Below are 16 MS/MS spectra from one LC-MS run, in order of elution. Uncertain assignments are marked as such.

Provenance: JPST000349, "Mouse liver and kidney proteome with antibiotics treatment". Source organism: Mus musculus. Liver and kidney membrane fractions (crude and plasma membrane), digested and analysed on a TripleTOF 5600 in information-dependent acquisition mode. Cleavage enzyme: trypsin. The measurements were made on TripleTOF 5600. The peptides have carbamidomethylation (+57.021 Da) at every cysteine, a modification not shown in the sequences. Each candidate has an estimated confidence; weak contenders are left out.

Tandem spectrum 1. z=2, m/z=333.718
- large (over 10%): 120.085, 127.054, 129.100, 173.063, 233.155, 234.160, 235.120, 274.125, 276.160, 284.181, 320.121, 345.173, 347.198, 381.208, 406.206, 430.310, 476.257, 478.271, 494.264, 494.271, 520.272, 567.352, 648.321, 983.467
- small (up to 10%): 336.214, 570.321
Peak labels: none made
Shortlist: unassigned

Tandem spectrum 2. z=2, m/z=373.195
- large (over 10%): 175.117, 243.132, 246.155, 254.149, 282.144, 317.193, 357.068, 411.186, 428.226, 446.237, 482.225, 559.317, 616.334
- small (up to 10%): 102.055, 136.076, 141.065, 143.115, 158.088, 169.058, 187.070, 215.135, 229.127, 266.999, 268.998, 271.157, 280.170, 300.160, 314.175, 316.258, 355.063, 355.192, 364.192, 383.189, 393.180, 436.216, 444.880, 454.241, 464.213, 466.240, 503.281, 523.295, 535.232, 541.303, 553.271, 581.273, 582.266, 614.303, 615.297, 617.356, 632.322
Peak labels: 102.06 is a1; 169.06 is b2-H2O; 175.12 is y1; 187.07 is b2; 229.13 is y2-NH3; 243.13 is int. LE; 246.16 is y2; 271.16 is y5-H2O++; 282.14 is b3-H2O; 300.16 is b3; 317.19 is y3; 364.19 is precursor-H2O++; 411.19 is b4-H2O; 428.23 is y4-H2O; 446.24 is y4; 482.23 is b5-H2O; 541.30 is y5-H2O; 553.27 is b6-H2O; 559.32 is y5; 616.33 is y6
Shortlist:
* EGLEAAR | 0.95
Elemental formula: C30H52N10O12
Calculated monoisotopic mass: 744.3766 Da

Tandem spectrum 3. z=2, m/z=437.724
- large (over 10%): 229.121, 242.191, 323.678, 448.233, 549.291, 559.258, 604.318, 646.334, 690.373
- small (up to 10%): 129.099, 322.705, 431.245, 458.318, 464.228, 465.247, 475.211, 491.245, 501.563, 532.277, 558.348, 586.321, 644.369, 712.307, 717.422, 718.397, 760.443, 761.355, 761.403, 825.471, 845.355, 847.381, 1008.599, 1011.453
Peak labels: 229.12 is b2; 448.23 is y3; 549.29 is y4; 646.33 is y5; 761.36 is y6
Shortlist:
* IDPTLCR | 0.80

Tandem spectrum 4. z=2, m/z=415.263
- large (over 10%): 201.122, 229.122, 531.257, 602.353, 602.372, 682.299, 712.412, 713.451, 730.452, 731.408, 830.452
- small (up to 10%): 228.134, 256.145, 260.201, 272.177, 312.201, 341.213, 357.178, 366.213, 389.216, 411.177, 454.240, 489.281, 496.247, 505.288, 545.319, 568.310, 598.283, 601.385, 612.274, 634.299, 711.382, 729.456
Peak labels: none made
Shortlist: unknown

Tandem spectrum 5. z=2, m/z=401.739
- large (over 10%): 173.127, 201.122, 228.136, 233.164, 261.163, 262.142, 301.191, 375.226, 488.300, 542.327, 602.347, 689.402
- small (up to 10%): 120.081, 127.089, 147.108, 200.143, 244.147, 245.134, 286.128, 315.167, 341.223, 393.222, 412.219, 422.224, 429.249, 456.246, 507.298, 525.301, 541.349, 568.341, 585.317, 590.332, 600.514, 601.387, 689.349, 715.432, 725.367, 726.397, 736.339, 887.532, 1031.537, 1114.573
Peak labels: 173.13 is a2; 201.12 is b2; 262.14 is y2; 315.17 is b3; 375.23 is y3; 393.22 is precursor-NH3++; 456.25 is int. NILD; 488.30 is y4; 585.32 is y5-NH3; 602.35 is y5; 715.43 is y6
Shortlist:
* SLNILDK | 0.90
Elemental formula: C35H63N9O12
Calculated monoisotopic mass: 801.4596 Da

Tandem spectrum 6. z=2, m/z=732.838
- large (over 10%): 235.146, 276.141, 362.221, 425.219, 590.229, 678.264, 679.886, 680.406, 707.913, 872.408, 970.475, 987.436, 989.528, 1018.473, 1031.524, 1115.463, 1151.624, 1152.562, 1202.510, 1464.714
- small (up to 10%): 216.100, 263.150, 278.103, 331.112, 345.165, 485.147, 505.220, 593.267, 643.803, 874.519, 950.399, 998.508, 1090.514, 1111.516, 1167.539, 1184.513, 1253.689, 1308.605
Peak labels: 235.15 is a2; 593.27 is b5; 872.41 is y7; 987.44 is y8; 1184.51 is y10-H2O; 1202.51 is y10
Shortlist:
* VYSQDFEAYNTK | 0.45

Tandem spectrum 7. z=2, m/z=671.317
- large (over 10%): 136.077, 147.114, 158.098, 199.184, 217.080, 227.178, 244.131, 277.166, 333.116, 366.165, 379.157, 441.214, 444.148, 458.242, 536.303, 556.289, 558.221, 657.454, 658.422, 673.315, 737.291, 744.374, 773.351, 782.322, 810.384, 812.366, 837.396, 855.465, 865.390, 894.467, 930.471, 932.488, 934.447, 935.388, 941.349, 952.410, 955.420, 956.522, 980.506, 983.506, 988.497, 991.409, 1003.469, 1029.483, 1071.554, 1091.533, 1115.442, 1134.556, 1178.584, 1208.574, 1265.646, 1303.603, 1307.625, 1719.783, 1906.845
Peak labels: none made
Shortlist: not identified

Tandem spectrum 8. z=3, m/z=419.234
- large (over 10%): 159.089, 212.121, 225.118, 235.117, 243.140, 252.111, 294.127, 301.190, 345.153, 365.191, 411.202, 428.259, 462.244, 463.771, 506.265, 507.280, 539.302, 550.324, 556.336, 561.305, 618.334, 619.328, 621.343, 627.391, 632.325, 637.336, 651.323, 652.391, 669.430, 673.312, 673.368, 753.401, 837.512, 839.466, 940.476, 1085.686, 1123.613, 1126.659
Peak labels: 159.09 is immonium W; 243.14 is b2; 428.26 is y6++; 463.77 is y7++; 507.28 is y8++; 539.30 is y4-NH3; 556.34 is y4; 652.39 is y5-NH3; 669.43 is y5; 1126.66 is y9
Shortlist:
* ELSAWIQRPR | 0.95
Elemental formula: C56H90N18O15
Calculated monoisotopic mass: 1254.6833 Da
Protein: Hydroxyproline dehydrogenase (Prodh2, Q8VCZ9)

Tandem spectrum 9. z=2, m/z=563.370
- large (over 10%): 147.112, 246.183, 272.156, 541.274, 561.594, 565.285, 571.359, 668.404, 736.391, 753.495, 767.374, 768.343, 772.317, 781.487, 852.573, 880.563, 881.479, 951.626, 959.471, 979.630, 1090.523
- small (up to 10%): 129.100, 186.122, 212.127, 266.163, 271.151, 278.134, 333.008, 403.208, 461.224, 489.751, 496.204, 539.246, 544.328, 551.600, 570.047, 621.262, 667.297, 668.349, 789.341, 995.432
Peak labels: 147.11 is y1; 246.18 is y2; 571.36 is b5; 668.40 is b6; 753.50 is a7; 781.49 is b7; 880.56 is b8; 951.63 is y9-H2O; 979.63 is b9
Shortlist:
* RLTSLPIVVK | 0.75

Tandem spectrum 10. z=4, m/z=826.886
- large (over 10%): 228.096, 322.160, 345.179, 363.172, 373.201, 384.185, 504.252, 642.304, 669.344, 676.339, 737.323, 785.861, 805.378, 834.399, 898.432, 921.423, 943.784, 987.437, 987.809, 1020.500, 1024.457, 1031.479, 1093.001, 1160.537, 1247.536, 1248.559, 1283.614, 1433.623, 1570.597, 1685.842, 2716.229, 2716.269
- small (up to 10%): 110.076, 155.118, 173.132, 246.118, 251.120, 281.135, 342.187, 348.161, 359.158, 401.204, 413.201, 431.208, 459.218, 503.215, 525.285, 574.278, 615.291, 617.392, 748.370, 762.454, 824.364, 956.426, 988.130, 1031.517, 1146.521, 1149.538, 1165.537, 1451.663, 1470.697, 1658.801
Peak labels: 228.10 is b3-H2O; 342.19 is int. MIP; 345.18 is b4; 384.19 is y3-NH3; 503.22 is int. PEEF; 676.34 is y5; 785.86 is y12++; 805.38 is y6; 943.78 is y23+++; 987.44 is y24+++; 1020.50 is b18-H2O++; 1024.46 is y16++; 1031.48 is y8; 1149.54 is y18++; 1160.54 is y9; 1247.54 is y10; 1433.62 is y11; 2716.23 is y22
Shortlist:
* GSTVMIPSYALHHDPQHWSEPEEFQPER | 0.90
Elemental formula: C147H210N40O46S
Calculated monoisotopic mass: 3303.5044 Da
Protein: Cytochrome P450 3A11 (Cyp3a11, Q64459)

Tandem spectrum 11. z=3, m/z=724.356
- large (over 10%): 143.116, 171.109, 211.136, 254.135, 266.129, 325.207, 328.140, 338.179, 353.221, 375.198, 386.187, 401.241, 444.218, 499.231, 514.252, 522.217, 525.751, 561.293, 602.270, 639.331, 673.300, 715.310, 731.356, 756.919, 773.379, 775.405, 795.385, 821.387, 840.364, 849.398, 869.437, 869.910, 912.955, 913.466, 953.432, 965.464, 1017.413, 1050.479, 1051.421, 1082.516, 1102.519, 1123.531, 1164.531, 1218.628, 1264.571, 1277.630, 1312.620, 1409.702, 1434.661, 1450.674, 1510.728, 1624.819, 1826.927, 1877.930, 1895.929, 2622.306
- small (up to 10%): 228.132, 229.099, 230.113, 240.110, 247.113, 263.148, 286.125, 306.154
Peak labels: none made
Shortlist: no peptide assigned

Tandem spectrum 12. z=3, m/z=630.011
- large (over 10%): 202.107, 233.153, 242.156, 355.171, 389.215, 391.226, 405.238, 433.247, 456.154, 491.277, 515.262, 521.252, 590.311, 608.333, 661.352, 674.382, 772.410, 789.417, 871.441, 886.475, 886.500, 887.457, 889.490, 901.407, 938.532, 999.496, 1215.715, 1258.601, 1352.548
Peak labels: 433.25 is b4; 491.28 is y9-H2O++; 661.35 is y6; 674.38 is b6; 789.42 is y7; 886.48 is y8; 889.49 is b8
Shortlist:
* ATFLQISQIPQENSAIK | 0.90
Elemental formula: C84H138N22O27
Calculated monoisotopic mass: 1887.0102 Da
Protein: 1-acyl-sn-glycerol-3-phosphate acyltransferase beta (Agpat2, Q8K3K7)

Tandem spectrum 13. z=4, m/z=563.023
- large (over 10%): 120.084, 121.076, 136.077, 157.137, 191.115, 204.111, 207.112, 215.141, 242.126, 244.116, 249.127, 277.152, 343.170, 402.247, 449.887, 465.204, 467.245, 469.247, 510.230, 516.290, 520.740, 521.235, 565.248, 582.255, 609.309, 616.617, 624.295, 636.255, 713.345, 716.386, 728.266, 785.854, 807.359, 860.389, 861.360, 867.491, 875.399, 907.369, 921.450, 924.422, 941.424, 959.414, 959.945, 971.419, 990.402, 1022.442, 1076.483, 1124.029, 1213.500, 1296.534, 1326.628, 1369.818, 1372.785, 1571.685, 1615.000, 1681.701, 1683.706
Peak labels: 120.08 is immonium F; 136.08 is immonium Y; 157.14 is a2; 469.25 is y4; 785.85 is y13++; 860.39 is y7; 971.42 is y8-H2O; 1076.48 is y9; 1213.50 is y10; 1326.63 is y11
Shortlist:
* LAFAYLEDLHSEFDEQHGK | 0.40

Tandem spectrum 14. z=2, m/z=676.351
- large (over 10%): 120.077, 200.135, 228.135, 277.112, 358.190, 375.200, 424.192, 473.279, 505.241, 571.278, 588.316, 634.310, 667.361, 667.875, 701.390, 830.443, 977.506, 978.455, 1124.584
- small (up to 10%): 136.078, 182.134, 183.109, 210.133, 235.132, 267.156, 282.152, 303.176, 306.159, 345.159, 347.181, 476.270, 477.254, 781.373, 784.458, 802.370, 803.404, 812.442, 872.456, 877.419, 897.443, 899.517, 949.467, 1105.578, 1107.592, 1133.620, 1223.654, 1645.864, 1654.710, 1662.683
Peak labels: none made
Shortlist: not identified

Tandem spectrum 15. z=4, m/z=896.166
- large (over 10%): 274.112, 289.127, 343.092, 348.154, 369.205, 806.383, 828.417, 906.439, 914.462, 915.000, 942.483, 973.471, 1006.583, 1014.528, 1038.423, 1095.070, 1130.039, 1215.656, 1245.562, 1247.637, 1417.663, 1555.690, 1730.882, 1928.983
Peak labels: 914.46 is y15++; 1014.53 is y17++; 1130.04 is y19++; 1417.66 is y11; 1730.88 is y14; 1928.98 is y16
Shortlist:
* AEWCQIFDGTDACVTPVLTFEEALHHQHNR | 0.60

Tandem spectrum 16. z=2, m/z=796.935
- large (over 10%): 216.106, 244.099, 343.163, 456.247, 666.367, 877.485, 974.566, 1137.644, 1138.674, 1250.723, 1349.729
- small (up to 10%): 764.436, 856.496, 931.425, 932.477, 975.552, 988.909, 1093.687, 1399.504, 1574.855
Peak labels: 343.16 is b3; 456.25 is b4; 764.44 is b7-H2O; 1137.64 is y9; 1250.72 is y10
Shortlist:
* NVELTKPM[Oxidation]QILYK | 0.40